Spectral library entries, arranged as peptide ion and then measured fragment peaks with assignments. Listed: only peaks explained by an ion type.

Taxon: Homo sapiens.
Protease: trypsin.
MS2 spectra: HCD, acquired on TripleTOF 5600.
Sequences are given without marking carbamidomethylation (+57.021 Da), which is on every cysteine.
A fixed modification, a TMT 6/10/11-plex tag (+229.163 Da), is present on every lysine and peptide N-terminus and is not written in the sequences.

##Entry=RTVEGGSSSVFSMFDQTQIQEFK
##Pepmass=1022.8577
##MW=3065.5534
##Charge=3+
- 230.170 | 100 intact tag
- 376.277 | 70 y1
- 120.080 | 67 F immonium
- 523.347 | 45 y2
- 545.790 | 36 b9 2+
- 652.389 | 31 y3
- 1161.648 | 29 a10
- 595.326 | 27 b10 2+
- 536.786 | 26 b9-H2O 2+
- 780.452 | 24 y4
- 1090.578 | 22 b9
- 893.533 | 20 y5
- 763.426 | 19 y4-NH3
- 230.114 | 19 int. QT
- 1062.580 | 17 a9
- 1073.560 | 16 b9-NH3
- 703.874 | 16 b12-H2O 2+ M+1
- 715.432 | 16 b4
- 703.374 | 15 b12-H2O 2+
- 502.277 | 14 b8 2+
- 1072.567 | 14 b9-H2O
- 712.377 | 13 b12 2+
- 1189.646 | 13 b10
- 668.857 | 12 b11 2+
- 762.442 | 11 y4-H2O
- 634.374 | 11 y3-H2O
- 698.399 | 11 b4-NH3
- 235.108 | 10 int. FS
- 212.103 | 9 int. QT-H2O
- 569.366 | 8 b3-NH3
- 191.085 | 8 int. SM-CO
- 263.103 | 8 int. FD
- 386.272 | 7 b1
- 1003.537 | 7 b8
- 244.092 | 7 int. DQ
- 358.223 | 6 b4 2+
- 755.419 | 6 b5-NH3
- 458.761 | 6 b7 2+
- 975.543 | 6 a8
- 493.269 | 6 b8-H2O 2+
- 687.437 | 6 a4
- 1004.576 | 6 y6-NH3
- 916.502 | 6 b7
- 219.079 | 6 int. SM
P(correct): 99%

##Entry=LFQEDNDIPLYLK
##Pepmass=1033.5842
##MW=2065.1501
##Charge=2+
- 230.170 | 100 intact tag
- 376.278 | 52 y1
- 489.362 | 27 y2
- 1091.526 | 19 b7
- 343.255 | 17 b1
- 120.080 | 13 F immonium
- 315.260 | 11 a1
- 136.075 | 9 Y immonium
- 490.326 | 6 b2
- 652.427 | 5 y3
- 618.381 | 5 b3
- 374.208 | 4 int. PLY
P(correct): 99%

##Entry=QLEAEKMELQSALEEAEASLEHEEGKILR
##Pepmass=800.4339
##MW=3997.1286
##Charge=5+
- 230.170 | 100 intact tag
- 709.394 | 74 b8 2+
- 579.352 | 37 b6 2+
- 766.435 | 30 b9 2+ M+1
- 765.935 | 29 b9 2+
- 644.872 | 26 b7 2+
- 175.119 | 25 y1
- 864.475 | 25 b11-H2O 2+
- 829.967 | 24 b10 2+
- 873.481 | 23 b11 2+
- 605.860 | 19 y8 2+
- 600.356 | 18 b3
- 110.071 | 18 H immonium
- 806.457 | 16 y12 2+ M+1
- 358.229 | 14 b1
- 900.482 | 14 b12-NH3 2+
- 770.440 | 13 y11 2+
- 905.999 | 13 y14 2+
- 909.500 | 13 b12 2+ M+1
- 805.958 | 13 y12 2+
- 673.375 | 12 int. EEGK
- 899.994 | 12 b12-H2O 2+
- 870.479 | 10 y13 2+
- 671.394 | 9 b4
- 670.382 | 9 y9 2+
- 1073.647 | 9 y7
- 944.614 | 9 y6
- 471.314 | 9 b2
- 726.922 | 8 y10 2+
- 815.564 | 7 y5
- 1210.711 | 7 y8
- 908.994 | 7 b12 2+
P(correct): 99%

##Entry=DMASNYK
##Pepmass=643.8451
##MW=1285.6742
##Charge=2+
- 230.170 | 100 intact tag
- 345.197 | 54 b1
- 376.276 | 32 y1
- 476.238 | 29 b2
- 547.275 | 22 b3
- 748.349 | 21 b5
- 448.243 | 17 a2
- 634.307 | 15 b4
- 539.339 | 13 y2
- 740.414 | 12 y4
- 519.280 | 10 a3
- 720.356 | 9 a5
- 942.492 | 8 y6
- 653.381 | 8 y3
- 883.418 | 8 a6
- 911.413 | 8 b6
- 811.450 | 7 y5
- 606.310 | 7 a4
- 730.341 | 5 b5-H2O
- 136.076 | 4 Y immonium
- 635.327 | 4 prec-NH3 2+
- 636.354 | 3 y3-NH3
- 616.294 | 3 b4-H2O
- 722.408 | 3 y4-H2O
- 731.318 | 2 b5-NH3
- 317.201 | 2 a1
- 925.460 | 2 y6-NH3
P(correct): 99%